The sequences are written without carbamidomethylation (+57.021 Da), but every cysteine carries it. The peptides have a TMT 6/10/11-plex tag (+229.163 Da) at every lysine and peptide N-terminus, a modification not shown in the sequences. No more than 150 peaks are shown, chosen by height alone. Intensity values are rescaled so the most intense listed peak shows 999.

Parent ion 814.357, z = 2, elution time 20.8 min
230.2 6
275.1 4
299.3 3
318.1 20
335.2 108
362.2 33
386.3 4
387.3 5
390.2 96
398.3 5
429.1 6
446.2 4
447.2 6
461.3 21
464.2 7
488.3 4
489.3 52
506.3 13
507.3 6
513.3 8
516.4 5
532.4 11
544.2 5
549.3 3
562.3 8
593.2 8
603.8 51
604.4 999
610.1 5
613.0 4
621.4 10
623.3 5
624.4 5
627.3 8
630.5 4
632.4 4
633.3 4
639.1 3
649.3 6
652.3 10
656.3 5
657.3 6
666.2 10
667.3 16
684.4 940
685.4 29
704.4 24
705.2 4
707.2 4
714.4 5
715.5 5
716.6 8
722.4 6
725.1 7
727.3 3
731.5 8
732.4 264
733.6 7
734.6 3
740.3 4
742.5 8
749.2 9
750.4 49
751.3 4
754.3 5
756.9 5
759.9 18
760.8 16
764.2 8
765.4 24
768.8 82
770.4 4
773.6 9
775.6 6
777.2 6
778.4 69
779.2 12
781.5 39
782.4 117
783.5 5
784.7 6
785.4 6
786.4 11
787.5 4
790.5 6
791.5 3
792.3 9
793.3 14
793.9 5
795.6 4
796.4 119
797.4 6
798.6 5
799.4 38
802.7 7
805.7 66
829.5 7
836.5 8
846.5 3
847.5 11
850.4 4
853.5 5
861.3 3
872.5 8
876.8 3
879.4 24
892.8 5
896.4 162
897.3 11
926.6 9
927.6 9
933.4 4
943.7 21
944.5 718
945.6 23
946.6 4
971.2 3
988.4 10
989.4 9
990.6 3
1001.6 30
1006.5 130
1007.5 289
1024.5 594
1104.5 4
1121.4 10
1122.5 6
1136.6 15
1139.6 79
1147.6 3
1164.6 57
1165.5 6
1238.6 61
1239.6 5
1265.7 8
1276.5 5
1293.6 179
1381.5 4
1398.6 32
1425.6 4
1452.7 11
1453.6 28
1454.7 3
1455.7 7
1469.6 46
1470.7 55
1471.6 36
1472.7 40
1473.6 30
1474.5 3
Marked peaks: 335.2 y2, 684.4 y5, 799.4 y6, 896.4 y7, 1024.5 y8, 1139.6 y9, 1238.6 y10, 390.2 b1, 489.3 b2, 604.4 b3, 732.4 b4, 944.5 b6, 1001.6 b7, 1164.6 b8, 1293.6 b9, 1453.6 b10, 782.4 y6-NH3, 879.4 y7-NH3, 1006.5 y8-H2O, 1007.5 y8-NH3, 362.2 a1, 461.3 a2, 704.4 a4, 685.4 y5 M+1, 733.6 b4 M+1, 783.5 y6-NH3 M+1, 897.3 y7 M+1, 945.6 b6 M+1, 1165.5 b8 M+1, 1239.6 y10 M+1, 1454.7 b10 M+1
Sequence: CVDQPDGYECR
Match probability: 0.99
Elemental formula: C63[13C]4H103N18[15N]O24S2; Calculated mass: 1626.6969 Da; Intensity explained: 78%; Organism: Homo sapiens; Residues whose order the peaks leave open: none

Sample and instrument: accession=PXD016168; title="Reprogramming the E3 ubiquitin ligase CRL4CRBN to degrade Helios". Sampled organism(s): Homo sapiens. Experimental condition: run type: fraction series; strain: Jurkat; material: cells; health: T-cell acute lymphoblastic leukemia cell line; time: 4 hours; tmt channels: vehicle (DMSO) x3, ALV1 1 µM, ALV2 1 µM; fraction: 11. Peptides were produced with trypsin as the protease. The fragmentation method was CID, and the measurements were made on Orbitrap Fusion Lumos. The fragment scans are low resolution (about ±0.5 m/z).